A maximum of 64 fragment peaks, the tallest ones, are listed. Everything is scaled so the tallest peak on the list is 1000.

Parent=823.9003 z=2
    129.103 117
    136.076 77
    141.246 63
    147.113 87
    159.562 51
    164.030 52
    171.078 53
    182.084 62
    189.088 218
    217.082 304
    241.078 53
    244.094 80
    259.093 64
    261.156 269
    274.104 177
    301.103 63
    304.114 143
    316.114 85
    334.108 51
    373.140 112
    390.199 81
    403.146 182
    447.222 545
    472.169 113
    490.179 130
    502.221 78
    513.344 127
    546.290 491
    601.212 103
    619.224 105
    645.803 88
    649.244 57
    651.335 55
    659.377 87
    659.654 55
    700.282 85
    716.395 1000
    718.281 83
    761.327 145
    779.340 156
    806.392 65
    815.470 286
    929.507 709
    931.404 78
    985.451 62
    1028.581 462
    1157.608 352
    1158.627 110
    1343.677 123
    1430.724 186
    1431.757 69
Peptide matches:
1) SESGEEVNVGIVGEGGK [99%]
Modifications: none | Elemental formula: C67H111N19O29 | Species: Danio rerio | Measured neutral mass: 1645.786 Da
Fragment assignments: 129.10 [y_1-H2O]; 147.11 [y_1]; 189.09 [a_2]; 217.08 [b_2]; 244.09 [internal GEG]; 259.09 [internal EE]; 261.16 [y_3]; 274.10 [internal ESG]; 304.11 [b_3]; 316.11 [internal GEE]; 390.20 [y_4]; 403.15 [internal ESGE]; 447.22 [y_5]; 472.17 [b_5-H2O]; 490.18 [b_5]; 546.29 [y_6]; 601.21 [b_6-H2O]; 619.22 [b_6]; 659.38 [y_7]; 700.28 [b_7-H2O]; 716.40 [y_8]; 815.47 [y_9]; 929.51 [y_10]; 931.40 [b_9]; 1028.58 [y_11]; 1157.61 [y_12]; 1343.68 [y_14]; 1430.72 [y_15]

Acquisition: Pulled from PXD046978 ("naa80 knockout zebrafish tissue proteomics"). Organism of origin: Danio rerio. Recorded for this sample: material: gut; genotype: wild type. Digested with trypsin. For these measurements the instrument was Orbitrap Exploris 480 and fragmentation was done by HCD.